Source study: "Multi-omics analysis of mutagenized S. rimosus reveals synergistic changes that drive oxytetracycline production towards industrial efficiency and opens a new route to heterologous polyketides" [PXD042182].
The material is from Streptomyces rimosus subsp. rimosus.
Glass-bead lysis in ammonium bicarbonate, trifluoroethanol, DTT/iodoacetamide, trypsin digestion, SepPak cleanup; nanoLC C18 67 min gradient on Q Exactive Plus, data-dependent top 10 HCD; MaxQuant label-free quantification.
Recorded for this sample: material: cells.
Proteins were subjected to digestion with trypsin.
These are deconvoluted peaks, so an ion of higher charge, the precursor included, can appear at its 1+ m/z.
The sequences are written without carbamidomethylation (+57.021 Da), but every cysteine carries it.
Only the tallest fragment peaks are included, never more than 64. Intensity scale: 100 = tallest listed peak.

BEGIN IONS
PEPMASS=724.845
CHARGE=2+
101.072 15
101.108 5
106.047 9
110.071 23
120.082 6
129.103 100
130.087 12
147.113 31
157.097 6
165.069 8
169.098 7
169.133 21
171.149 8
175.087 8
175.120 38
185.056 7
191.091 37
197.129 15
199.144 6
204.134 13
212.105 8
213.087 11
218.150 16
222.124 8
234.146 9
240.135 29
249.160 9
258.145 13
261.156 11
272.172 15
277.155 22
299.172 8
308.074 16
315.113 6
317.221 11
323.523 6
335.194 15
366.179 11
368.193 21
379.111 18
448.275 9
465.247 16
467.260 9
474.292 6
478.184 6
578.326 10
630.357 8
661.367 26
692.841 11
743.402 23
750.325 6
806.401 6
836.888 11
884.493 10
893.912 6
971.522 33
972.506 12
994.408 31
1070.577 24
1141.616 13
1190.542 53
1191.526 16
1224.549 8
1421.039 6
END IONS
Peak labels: 101.108 immonium K, 175.120 y1, 308.074 b2, 315.113 b3-CH4SO, 379.111 b3, 478.184 b4, 743.402 y6, 971.522 y8, 1070.577 y9, 1141.616 y10
Match: M(ox)CAVVEPDKVER (confidence 90%)
Formula: C59H101N17O21S2; Calculated mass: 1447.6799 Da; Bond coverage: 5 of 11; From protein: Phosphoribosylformylglycinamidine synthase subunit PurL (purL, A0ABY3Z3V4); Residues: 327-338